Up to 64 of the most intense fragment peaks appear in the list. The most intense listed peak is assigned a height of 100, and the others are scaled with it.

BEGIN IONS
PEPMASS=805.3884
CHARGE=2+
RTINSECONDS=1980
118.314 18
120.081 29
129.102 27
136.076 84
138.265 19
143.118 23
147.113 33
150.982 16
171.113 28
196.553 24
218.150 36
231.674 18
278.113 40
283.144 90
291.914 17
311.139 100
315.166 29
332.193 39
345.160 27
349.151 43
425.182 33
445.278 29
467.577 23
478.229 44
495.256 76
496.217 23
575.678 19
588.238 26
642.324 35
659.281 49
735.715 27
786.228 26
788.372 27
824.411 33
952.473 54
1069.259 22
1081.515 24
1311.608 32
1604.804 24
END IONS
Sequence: VAQTEEGASYEGIQK
Certainty: 95%
Next best: VAQTEEGASYEIGQK 5%
Formula: C68H108N18O27
Theoretical neutral mass: 1608.7631 Da
Precursor mass error: -0.5 ppm
Bonds covered: 7 of 14
Protein match: 10-formyltetrahydrofolate dehydrogenase (ALDH1L2, A0A671WGF7)
Species: Sparus aurata
Precursor neutral mass: 1608.762 Da
Residues the ladder does not order: V1-A2, T4-E5, G7-A8, S9-E11, G12-Q14
Peak assignments under the best match:
y1 +K 147.113
y4 +GIQ 445.278
y7 +SYE 824.411
y9 +GA 952.473
y10 +E 1081.515
y12 +TE 1311.608
b2 +VA 171.113
y1-H2O 129.102
a2 143.118
imm(Y) 136.076

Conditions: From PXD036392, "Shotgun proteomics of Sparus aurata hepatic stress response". The sample was obtained from Sparus aurata. Conditions of this sample: material: liver; trial: overcrowding; time: 54 days. Digested with trypsin. Acquisition instrument: Q Exactive.